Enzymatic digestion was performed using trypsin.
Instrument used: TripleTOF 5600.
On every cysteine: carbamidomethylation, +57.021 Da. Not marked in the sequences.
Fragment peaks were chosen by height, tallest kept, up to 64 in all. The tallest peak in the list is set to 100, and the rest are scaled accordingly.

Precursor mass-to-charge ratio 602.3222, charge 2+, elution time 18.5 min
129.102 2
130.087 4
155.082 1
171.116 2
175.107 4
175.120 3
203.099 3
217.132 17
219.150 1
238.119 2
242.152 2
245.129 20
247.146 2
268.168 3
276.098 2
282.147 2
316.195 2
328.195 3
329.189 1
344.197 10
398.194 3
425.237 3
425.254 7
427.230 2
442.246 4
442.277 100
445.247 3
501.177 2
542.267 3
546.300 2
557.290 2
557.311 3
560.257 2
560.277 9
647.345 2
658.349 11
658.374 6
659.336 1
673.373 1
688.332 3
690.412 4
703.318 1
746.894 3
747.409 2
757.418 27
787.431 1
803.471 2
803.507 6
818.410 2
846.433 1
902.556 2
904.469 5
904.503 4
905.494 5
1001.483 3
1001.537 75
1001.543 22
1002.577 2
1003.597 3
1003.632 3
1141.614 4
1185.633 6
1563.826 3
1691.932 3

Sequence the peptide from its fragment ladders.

In neutral form, the 2+ precursor at m/z 602.3222 has a mass of 1202.630 Da.

The y ladder begins at 19.018 (water plus a proton) and is read from the C-terminus:
y1 175.120: +156.102 = R
y(n) 442.277: +267.157 = a gap, left open
y(n) 557.311: +115.034 = D
y(n) 658.349: +101.038 = T
y(n) 757.418: +99.069 = V
y(n) 904.503: +147.085 = F
y(n) 1001.543: +97.040 = P
From: last y ion; to: whole peptide (MH+); difference: 202.09 = possibly A + M, or T + T

The b ions, taken from the N-terminus, build up from a proton (1.007):
b2 203.099: +202.092 = possibly A + M, or T + T
b(n) 546.300: +343.201 = a gap, left open
b(n) 647.345: +101.045 = T

Together the steps give [gap 202.092]PFVTD[gap 267.157]R, with each open stretch written as its mass.

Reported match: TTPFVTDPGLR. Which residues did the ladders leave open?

Gap 202.092 -> TT (202.095)
Gap 267.157 -> PGL (267.158)
The whole peptide comes to 1202.630 Da, against 1202.630 measured.

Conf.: 99%
Annotation:
m/z 155.082: int. PG
m/z 171.116: int. GL
m/z 175.107: a2
m/z 175.120: y1
m/z 203.099: b2
m/z 217.132: int. PF-CO
m/z 219.150: int. FV-CO
m/z 245.129: int. PF
m/z 247.146: int. FV
m/z 268.168: int. PGL
m/z 282.147: b3-H2O
m/z 328.195: y3-NH3
m/z 344.197: int. PFV
m/z 425.254: y4-NH3
m/z 442.277: y4
m/z 445.247: int. TPFV
m/z 546.300: b5
m/z 557.311: y5
m/z 560.277: int. PFVTD
m/z 647.345: b6
m/z 658.349: y6
m/z 757.418: y7
m/z 904.503: y8
m/z 1001.543: y9